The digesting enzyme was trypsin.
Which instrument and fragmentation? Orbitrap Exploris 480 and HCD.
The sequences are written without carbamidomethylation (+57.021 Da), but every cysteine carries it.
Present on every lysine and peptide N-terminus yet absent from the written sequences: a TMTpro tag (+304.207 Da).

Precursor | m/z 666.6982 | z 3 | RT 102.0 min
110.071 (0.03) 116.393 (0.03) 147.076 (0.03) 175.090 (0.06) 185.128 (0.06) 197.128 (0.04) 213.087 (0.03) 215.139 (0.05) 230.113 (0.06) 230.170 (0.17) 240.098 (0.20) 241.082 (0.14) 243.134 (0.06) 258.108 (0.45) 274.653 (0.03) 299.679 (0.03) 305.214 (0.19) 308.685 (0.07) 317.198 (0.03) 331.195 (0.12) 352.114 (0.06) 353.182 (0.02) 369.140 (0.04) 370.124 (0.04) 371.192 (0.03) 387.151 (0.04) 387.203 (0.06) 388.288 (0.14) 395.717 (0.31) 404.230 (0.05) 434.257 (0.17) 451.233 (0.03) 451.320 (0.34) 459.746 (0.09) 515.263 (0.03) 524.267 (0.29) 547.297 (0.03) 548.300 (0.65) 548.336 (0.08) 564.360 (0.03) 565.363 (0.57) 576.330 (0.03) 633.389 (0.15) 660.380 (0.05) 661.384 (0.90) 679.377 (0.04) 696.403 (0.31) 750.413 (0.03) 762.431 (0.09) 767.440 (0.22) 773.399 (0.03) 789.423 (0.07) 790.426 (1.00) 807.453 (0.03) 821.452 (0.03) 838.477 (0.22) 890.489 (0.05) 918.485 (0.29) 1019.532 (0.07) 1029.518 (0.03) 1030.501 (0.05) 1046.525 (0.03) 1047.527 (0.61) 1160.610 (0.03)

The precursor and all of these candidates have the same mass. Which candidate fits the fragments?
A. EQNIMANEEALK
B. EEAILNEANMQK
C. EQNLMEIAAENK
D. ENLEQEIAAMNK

Result: D, ENLEQEIAAMNK. A count of matched b and y ions gives 2 for A, 2 for B, 3 for C and 12 for D.

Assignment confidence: confident
Peak labels: 451.32: y1, 565.36: y2, 696.40: y3, 767.44: y4, 838.48: y5, 434.26: b1, 548.30: b2, 661.38: b3, 790.43: b4, 918.49: b5, 1047.53: b6, 1160.61: b7, 548.34: y2-NH3, 679.38: y3-NH3, 750.41: y4-NH3, 821.45: y5-NH3, 773.40: b4-NH3, 1029.52: b6-H2O, 1030.50: b6-NH3, 633.39: a3, 762.43: a4, 890.49: a5, 1019.53: a6, 185.13: int IA, 215.14: int LE-CO, 230.11: int EQ-CO, 240.10: int EQ-H2O, 243.13: int LE, 258.11: int EQ, 353.18: int LEQ-H2O, 369.14: int EQE-H2O, 371.19: int LEQ, 387.15: int EQE, 387.20: int IAAM, 305.21: intact tag